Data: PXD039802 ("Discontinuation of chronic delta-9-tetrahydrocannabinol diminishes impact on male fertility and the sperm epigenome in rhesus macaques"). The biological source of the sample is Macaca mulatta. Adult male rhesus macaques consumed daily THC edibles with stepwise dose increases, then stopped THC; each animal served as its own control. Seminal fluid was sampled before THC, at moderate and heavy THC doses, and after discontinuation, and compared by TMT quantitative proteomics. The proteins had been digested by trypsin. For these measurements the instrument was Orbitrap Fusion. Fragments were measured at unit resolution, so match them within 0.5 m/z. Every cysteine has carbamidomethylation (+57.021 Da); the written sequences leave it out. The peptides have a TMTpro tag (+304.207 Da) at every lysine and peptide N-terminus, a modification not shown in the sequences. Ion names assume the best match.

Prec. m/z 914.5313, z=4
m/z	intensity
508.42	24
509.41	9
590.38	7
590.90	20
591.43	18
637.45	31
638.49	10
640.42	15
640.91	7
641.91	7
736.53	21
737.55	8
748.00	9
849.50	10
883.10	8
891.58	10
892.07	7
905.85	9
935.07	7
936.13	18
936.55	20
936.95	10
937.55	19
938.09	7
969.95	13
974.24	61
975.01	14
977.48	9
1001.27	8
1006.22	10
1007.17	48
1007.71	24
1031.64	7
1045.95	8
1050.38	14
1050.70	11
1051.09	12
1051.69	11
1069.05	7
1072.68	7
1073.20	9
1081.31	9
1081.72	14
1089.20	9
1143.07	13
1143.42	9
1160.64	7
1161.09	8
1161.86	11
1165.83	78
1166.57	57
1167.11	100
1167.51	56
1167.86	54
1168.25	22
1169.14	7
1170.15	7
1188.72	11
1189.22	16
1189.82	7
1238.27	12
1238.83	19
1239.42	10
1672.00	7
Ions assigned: y_2+ = 508.42, y_3+ = 637.45, y_4+ = 736.53, y_5+ = 849.50, y_14++ = 1081.31, y_16++ = 1188.72, y_17++ = 1238.27, y_20+++ = 1051.09, b_5++ = 590.90, b_6++ = 640.42, b_8++ = 748.00, b_11++ = 891.58, b_12++ = 935.07, b_17+++ = 936.55, b_18+++ = 974.24, b_19+++ = 1007.17, b_20+++ = 1050.38, b_21+++ = 1069.05, y_2+ isotope = 509.41, y_3+ isotope = 638.49, y_4+ isotope = 737.55
Potential peptides: {"SIQKDVSQSSLSFQTEKLVEGK": "99%"}
Modified residues: only the fixed ones
Chemical formula: C137[13C]28H276N32[15N]8O50
Error: -0.7 ppm
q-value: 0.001
Order not shown by the fragments: S1-I2, Q3-D5, S7-Q8, S9-L11, F13-K17